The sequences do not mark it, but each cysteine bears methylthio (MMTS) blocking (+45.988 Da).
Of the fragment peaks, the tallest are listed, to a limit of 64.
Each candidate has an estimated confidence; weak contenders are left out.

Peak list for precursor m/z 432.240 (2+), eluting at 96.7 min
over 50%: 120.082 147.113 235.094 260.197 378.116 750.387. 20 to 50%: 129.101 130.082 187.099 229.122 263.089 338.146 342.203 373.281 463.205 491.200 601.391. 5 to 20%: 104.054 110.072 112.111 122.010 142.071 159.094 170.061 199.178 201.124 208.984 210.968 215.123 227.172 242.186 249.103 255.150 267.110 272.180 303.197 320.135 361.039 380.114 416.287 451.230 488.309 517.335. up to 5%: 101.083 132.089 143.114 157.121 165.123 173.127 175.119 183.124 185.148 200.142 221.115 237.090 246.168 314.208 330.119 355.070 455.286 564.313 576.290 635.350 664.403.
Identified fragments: 129.10: y1-H2O, 147.11: y1, 235.09: a2, 242.19: y2-H2O, 260.20: y2, 263.09: b2, 342.20: LDI internal, 373.28: y3, 378.12: CLD internal, 455.29: LDIL internal, 463.21: a4, 488.31: y4, 491.20: b4, 601.39: y5, 750.39: y6
Best match: ICLDILK
Chance of being right: 99%
Could also be: none
Modifications: only the fixed ones
Molecular formula: C38H70N8O10S2
Explained intensity: 57%
Neutral mass: 862.465 Da
Residues the ladder does not order: none

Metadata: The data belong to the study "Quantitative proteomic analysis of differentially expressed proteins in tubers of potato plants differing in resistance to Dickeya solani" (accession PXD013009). Sample species: Solanum tuberosum. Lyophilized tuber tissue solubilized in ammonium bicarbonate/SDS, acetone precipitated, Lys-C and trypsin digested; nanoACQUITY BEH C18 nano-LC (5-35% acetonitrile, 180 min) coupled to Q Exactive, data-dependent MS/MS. Conditions of this sample: material: tuber tissue. The protease used was trypsin. These spectra were measured on Q Exactive.